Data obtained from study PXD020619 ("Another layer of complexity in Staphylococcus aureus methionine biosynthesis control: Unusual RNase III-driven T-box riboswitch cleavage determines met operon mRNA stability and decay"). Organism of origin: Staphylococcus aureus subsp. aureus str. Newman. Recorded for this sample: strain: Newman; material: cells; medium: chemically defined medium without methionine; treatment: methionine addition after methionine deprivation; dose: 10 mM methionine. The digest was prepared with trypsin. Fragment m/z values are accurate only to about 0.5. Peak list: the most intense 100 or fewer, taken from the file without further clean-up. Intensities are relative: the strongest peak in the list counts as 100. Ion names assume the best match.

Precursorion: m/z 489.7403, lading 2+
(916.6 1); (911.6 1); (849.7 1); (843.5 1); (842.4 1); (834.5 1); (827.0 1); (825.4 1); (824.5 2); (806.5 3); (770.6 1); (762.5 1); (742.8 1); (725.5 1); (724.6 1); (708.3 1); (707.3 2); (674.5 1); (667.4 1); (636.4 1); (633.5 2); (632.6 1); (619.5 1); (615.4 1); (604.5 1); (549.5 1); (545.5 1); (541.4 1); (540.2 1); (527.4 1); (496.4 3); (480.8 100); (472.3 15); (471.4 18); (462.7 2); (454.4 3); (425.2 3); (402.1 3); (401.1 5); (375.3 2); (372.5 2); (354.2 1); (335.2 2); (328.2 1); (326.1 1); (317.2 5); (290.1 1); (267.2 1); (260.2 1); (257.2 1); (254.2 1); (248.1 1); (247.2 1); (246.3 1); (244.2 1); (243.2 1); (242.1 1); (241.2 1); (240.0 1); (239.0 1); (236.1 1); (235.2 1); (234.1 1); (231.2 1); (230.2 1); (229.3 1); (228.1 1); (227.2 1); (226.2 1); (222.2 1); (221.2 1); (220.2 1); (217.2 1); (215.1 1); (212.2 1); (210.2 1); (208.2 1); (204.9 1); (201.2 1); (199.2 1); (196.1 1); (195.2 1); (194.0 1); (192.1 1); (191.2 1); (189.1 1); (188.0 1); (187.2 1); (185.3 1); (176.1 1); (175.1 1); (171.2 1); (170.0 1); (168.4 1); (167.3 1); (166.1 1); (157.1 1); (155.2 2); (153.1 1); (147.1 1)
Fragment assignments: y6(2+) at 317.2 | y8(2+) at 425.2 | precursor-H2O(2+) at 480.8 | y5 at 496.4 | y6 at 633.5 | b7-H2O at 707.3 | b8-H2O at 806.5 | b8 at 824.5 | b8 13C at 825.4
Best match: ESEHGNAVK(+8)
Confidence: 99%
Alternative assignments: none found
Modified residues: a heavy SILAC label on K9 | Precursor mass error: +0.3 ppm | Share of listed intensity explained: 59% | Taxon: Staphylococcus aureus | Measured neutral mass: 977.466 Da | Order taken from the database: S2-E3, G5-V8